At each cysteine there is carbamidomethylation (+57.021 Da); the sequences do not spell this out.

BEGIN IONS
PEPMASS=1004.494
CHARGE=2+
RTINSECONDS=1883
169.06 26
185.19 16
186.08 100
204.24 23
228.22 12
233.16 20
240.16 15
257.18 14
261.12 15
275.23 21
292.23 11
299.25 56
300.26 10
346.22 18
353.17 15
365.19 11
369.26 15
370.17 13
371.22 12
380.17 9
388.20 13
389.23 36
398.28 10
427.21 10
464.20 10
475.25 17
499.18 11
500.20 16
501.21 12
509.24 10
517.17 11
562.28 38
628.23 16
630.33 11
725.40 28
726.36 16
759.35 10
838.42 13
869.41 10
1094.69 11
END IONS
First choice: GQLVQQEMQQLYSEAAGK (99%)
PTMs: none
Calculated monoisotopic mass: 2006.9731 Da
Matched intensity: 55%
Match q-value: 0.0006
Organism: Chlamydomonas reinhardtii
Observed mass: 2006.973 Da
Marked peaks: b2 (186.08) | b3 (299.25) | y6 (562.28) | y7 (725.40) | b2-NH3 (169.06) | y2 (204.24) | y3 (275.23) | y4 (346.22) | y5 (475.25) | y7 13C (726.36) | y3-H2O (257.18) | y8 (838.42) | y10 (1094.69) | b5-NH3 (509.24) | b4 (398.28) | b4-H2O (380.17)

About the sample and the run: The sample comes from Chlamydomonas reinhardtii. The sample: material: cells; genotype: expressing Venus-3xFLAG-tagged chloroplast protein; treatment: anti-FLAG affinity purification; medium: TP medium, air bubbling, 150 umol photons m-2 s-1 light; extract: FLAG pull-down eluate, in-gel tryptic digest. Enzymatic digestion was performed using trypsin. Recorded on Orbitrap Fusion Lumos. The fragment scans are low resolution (about ±0.5 m/z).